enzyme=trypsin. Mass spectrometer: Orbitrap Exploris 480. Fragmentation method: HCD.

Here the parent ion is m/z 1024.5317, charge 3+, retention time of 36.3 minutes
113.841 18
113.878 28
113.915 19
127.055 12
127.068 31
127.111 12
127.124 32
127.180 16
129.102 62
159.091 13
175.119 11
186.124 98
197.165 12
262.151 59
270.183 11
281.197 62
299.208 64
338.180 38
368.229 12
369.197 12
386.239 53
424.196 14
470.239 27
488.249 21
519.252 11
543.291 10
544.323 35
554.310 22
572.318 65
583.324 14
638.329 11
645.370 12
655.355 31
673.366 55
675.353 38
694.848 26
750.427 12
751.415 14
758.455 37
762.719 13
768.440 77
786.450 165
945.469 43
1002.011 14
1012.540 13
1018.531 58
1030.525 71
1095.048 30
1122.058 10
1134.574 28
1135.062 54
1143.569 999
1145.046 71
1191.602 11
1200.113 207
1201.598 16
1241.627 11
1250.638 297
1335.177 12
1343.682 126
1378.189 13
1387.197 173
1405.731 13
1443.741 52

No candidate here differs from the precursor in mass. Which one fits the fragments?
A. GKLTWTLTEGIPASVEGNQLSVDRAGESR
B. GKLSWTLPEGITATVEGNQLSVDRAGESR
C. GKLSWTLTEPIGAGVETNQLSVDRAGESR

GKLSWTLPEGITATVEGNQLSVDRAGESR, candidate B. b and y ion matches: 11 for A, 24 for B and 18 for C.

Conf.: near certain, 99%
Peaks accounted for: y1 175.119, y2 262.151, y5 519.252, y6 675.353, y6++ 338.180, y13++ 694.848, y18++ 945.469, y19++ 1002.011, y20++ 1030.525, y21++ 1095.048, y22++ 1143.569, y23++ 1200.113, y24++ 1250.638, y25++ 1343.682, y26++ 1387.197, y27++ 1443.741, b2 186.124, b3 299.208, b4 386.239, b5 572.318, b6 673.366, b7 786.450, b9 1012.540, b27++ 1405.731, y22-H2O++ 1134.574, y22-NH3++ 1135.062, y23-NH3++ 1191.602, y24-H2O++ 1241.627, y26-H2O++ 1378.189, b3-H2O 281.197, b4-H2O 368.229, b5-H2O 554.310, b6-H2O 655.355, b7-H2O 768.440, a5 544.323, a6 645.370, a7 758.455, parent-H2O+++ 1018.531, int LSWT 488.249, W immonium 159.091